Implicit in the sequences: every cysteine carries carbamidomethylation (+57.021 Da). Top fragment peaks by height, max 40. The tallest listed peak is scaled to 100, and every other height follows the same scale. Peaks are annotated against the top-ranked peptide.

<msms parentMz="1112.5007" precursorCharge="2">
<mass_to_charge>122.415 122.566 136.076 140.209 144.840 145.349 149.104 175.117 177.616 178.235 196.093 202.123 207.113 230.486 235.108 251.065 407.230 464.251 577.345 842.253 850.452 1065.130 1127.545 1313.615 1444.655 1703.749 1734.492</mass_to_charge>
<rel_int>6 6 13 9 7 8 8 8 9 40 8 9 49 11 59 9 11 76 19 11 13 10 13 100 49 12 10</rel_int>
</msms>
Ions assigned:
y3	407.230
y4	464.251
y5	577.345
y7	850.452
y9	1127.545
y11	1313.615
y12	1444.655
b2	235.108
a2	207.113
Y immonium	136.076
Leading candidate: AYVSTEEMGENYCLLGPYK, very likely, 90%
Mods: only the fixed ones
Molecular formula: C98H146N22O33S2
Calculated mass: 2222.9864 Da
Precursor mass error: +0.2 ppm
Matched intensity: 69%
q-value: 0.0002
Neutral mass: 2222.987 Da

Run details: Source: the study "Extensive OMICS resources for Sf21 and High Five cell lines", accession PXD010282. The study's record names Spodoptera frugiperda and Trichoplusia ni. The enzyme used for digestion was trypsin. Processing: isotope clusters collapsed and converted to charge 1; other peaks left as measured.